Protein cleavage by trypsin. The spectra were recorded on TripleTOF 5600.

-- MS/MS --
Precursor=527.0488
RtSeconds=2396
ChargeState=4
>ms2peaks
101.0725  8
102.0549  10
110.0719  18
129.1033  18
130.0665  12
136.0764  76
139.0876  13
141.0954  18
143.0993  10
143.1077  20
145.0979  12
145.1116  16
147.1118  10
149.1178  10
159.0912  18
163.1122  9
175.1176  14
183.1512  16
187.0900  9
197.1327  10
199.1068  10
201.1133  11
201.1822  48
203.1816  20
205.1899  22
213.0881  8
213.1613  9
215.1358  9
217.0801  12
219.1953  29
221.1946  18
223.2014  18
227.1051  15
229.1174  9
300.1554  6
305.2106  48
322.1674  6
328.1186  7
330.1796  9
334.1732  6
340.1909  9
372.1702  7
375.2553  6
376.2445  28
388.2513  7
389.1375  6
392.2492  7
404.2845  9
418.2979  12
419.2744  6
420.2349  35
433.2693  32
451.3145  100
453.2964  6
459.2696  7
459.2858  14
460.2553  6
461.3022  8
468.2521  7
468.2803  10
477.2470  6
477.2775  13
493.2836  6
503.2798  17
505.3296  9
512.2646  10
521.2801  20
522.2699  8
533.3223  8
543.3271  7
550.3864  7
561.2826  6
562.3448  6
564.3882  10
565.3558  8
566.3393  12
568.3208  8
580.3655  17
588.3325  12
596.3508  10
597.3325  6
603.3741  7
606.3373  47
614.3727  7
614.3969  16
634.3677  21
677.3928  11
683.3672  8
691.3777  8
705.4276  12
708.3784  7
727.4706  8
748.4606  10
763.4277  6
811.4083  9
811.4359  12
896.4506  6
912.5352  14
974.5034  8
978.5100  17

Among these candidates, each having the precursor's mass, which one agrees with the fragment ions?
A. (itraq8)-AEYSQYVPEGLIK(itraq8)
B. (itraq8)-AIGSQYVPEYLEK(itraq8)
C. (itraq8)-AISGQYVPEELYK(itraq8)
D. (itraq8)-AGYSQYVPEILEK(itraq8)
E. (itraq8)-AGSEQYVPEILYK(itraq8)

D, namely (itraq8)-AGYSQYVPEILEK(itraq8). b and y ions matched in the spectrum: 2 for A, 4 for B, 5 for C, 9 for D and 5 for E.

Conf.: 99%
Peaks accounted for:
| m/z | ion |
|---|---|
| 102.0549 | E immonium |
| 136.0764 | Y immonium |
| 305.2106 | tag ion |
| 376.2445 | b_1 |
| 433.2693 | b_2 |
| 451.3145 | y_1 |
| 459.2858 | y_5-H2O²⁺ |
| 468.2803 | y_5²⁺ |
| 562.3448 | y_2-H2O |
| 566.3393 | y_7²⁺ |
| 580.3655 | y_2 |
| 683.3672 | b_4 |
| 811.4359 | b_5 |
| 974.5034 | b_6 |